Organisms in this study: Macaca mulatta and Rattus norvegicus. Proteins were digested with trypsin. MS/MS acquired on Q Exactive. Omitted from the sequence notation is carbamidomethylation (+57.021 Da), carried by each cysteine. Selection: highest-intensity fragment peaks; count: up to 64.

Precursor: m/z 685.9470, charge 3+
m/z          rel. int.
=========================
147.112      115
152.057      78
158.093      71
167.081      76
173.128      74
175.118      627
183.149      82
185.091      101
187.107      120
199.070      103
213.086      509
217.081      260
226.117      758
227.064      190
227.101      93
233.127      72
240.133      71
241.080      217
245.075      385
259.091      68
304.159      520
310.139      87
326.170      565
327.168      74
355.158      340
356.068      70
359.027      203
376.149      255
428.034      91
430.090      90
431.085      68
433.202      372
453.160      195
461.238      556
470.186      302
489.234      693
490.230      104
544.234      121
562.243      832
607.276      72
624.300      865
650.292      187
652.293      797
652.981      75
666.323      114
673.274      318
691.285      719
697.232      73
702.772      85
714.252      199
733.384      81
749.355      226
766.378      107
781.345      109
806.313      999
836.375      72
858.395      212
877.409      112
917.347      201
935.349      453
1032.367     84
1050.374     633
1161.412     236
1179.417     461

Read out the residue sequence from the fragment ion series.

The precursor, m/z 685.9470 with charge state 3+, has neutral mass 2054.819 Da.

We read the y series from the C-terminus, starting from water plus a proton (19.018):
y1 175.118: +156.100 = R
y2 304.159: +129.041 = E
y3 433.202: +129.043 = E
y4 562.243: +129.041 = E
y5 691.285: +129.042 = E
y6 806.313: +115.028 = D
y7 935.349: +129.036 = E
y8 1050.374: +115.025 = D
y9 1179.417: +129.043 = E
From the last y ion to the whole peptide (MH+): 876.41 = unidentified residues

b ions in order from the N-terminus, measured from a proton (1.007):
b? 376.149: +375.142 = unidentified residues
b? 489.234: +113.085 = L/I
b? 652.293: +163.059 = Y
b? 749.355: +97.062 = P
b? 877.409: +128.054 = Q

Sequence with mass gaps: <gap 375.142>LYPQEDEDEEEER. I and L are not distinguished.

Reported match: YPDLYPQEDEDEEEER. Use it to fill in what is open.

375.142 = YPD (calculated 375.143)
Total: 2054.823 Da calculated, 2054.819 Da from the precursor.

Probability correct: 99%
Ions assigned:
158.093,y1-NH3
175.118,y1
185.091,int. PD-CO
213.086,int. PD
217.081,int. ED-CO
226.117,int. PQ
227.064,int. ED-H2O
233.127,a2
241.080,int. EE-H2O
245.075,int. ED
259.091,int. EE
304.159,y2
326.170,int. PDL
355.158,int. PQE
376.149,b3
433.202,y3
461.238,a4
470.186,int. PQED
489.234,b4
544.234,y4-H2O
562.243,y4
624.300,a5
652.293,b5
673.274,y5-H2O
691.285,y5
702.772,y11²⁺
714.252,int. PQEDED
749.355,b6
806.313,y6
877.409,b7
917.347,y7-H2O
935.349,y7
1032.367,y8-H2O
1050.374,y8
1161.412,y9-H2O
1179.417,y9